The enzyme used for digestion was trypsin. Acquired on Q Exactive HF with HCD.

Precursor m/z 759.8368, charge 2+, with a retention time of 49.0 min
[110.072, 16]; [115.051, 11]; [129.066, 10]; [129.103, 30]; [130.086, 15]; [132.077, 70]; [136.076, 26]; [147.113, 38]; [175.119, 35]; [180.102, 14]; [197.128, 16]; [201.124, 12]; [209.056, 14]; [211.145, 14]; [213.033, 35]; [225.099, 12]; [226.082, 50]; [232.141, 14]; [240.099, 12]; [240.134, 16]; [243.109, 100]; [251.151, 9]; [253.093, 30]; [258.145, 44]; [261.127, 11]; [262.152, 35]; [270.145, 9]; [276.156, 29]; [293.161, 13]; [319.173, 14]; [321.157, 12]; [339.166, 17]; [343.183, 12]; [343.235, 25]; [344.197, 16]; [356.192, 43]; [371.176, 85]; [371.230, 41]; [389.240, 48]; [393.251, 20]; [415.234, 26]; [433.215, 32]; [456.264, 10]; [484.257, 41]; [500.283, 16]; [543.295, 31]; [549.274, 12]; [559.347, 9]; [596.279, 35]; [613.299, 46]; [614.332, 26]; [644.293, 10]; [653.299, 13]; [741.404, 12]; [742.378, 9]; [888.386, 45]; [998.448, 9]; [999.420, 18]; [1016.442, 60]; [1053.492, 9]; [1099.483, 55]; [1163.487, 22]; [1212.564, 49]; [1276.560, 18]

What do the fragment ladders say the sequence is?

The neutral mass of the precursor (m/z 759.8368, 2+) is 1517.659 Da.

y-ion ladder, read starting at the C-terminus, from H2O plus a proton (19.018):
y1 175.119: +156.101 = R
y2 232.141: +57.022 = G
y3 319.173: +87.032 = S
y4 433.215: +114.042 = N
y5 596.279: +163.064 = Y
y7 888.386: +292.107 = possibly E + Y
y8 1016.442: +128.056 = Q
y9 1163.487: +147.045 = M(+15.99)
y10 1276.560: +113.073 = L/I
From the last y ion up to MH+: 242.11 = possibly N + Q

b ions: N-terminus first, starting mass one proton (1.007):
b2 243.109: +242.102 = possibly N + Q
b3 356.192: +113.083 = L/I

The steps fix {242.102}LM[+15.9949]Q{292.107}YNSGR, where a mass stands for residues that they leave open. L = Leu or Ile.

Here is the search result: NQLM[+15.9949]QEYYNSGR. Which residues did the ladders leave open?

- NQ: calculated 242.102, observed 242.102
- EY: calculated 292.106, observed 292.107
Its calculated mass is 1517.657 Da, and the precursor gives 1517.659.

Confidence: very strong, 99%
Peak labels: Imm-Y 136.076, y1 175.119, b2-H2O 225.099, b2-NH3 226.082, y2 232.141, b2 243.109, y3 319.173, b3-NH3 339.166, b3 356.192, y4 433.215, y5 596.279, y7 888.386, y8-NH3 999.420, y8 1016.442, y9-CH4SO 1099.483, y9 1163.487, y10-CH4SO 1212.564, y10 1276.560